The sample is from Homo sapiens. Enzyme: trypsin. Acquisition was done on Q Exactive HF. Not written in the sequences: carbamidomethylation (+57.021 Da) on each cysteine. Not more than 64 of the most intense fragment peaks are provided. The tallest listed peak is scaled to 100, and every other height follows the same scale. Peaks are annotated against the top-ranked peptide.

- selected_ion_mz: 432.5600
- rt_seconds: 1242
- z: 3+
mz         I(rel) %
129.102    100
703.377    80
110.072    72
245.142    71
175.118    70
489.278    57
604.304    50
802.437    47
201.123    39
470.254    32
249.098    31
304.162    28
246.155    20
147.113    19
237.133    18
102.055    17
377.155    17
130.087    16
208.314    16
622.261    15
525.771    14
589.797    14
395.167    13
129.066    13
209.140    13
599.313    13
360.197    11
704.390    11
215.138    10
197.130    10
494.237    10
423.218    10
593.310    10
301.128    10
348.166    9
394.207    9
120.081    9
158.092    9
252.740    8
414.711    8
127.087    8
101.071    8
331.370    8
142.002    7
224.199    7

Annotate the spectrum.
m/z 101.071: immonium Q
m/z 102.055: immonium E
m/z 110.072: immonium H
m/z 158.092: y1-NH3
m/z 175.118: y1
m/z 201.123: a2
m/z 209.140: internal HV-CO
m/z 237.133: internal HV
m/z 245.142: y4++
m/z 304.162: y2
m/z 377.155: internal EQH-H2O
m/z 395.167: internal EQH
m/z 470.254: y8++
m/z 489.278: y4
m/z 494.237: b4
m/z 525.771: y9-NH3++
m/z 589.797: y10-H2O++
m/z 593.310: b5
m/z 604.304: y5
m/z 703.377: y6
m/z 802.437: y7

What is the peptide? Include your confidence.
VEQHVVDGKER
ID confidence: 0.99

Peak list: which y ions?
y1, y2, y4, y5, y6, y7 and y8.